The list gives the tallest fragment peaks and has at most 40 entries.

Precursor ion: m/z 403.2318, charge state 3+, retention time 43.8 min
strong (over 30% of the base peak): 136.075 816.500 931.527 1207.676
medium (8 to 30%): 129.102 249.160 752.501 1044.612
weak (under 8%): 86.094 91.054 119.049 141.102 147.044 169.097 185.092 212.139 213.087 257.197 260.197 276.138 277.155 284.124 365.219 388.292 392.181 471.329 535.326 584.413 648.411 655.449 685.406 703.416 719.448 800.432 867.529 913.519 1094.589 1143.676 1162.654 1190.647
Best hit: YIDPAIM(+15.99)KKL
ID confidence: high
Modified residues: oxidation on M7
Precursor mass error: +4.4 ppm
Explained intensity: 88%
Bonds covered: 8 of 9
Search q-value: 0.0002
Protein's organism: Homo sapiens
Matched peaks: 260.197 -> y2 | 388.292 -> y3 | 535.326 -> y4 | 648.411 -> y5 | 719.448 -> y6 | 816.500 -> y7 | 931.527 -> y8 | 1044.612 -> y9 | 277.155 -> b2 | 392.181 -> b3 | 471.329 -> y4-CH4SO | 584.413 -> y5-CH4SO | 655.449 -> y6-CH4SO | 752.501 -> y7-CH4SO | 867.529 -> y8-CH4SO | 913.519 -> y8-H2O | 249.160 -> a2 | 1207.676 -> precursor | 141.102 -> int. PA-CO | 169.097 -> int. PA | 185.092 -> int. DP-CO | 213.087 -> int. DP | 257.197 -> int. KK | 276.138 -> int. M(+15.99)K | 284.124 -> int. DPA | 685.406 -> int. PAIM(+15.99)KK | 136.075 -> imm. Y

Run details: Biological source: Homo sapiens. Which protease was used? None; the peptides were measured undigested. Spectra from Orbitrap Fusion.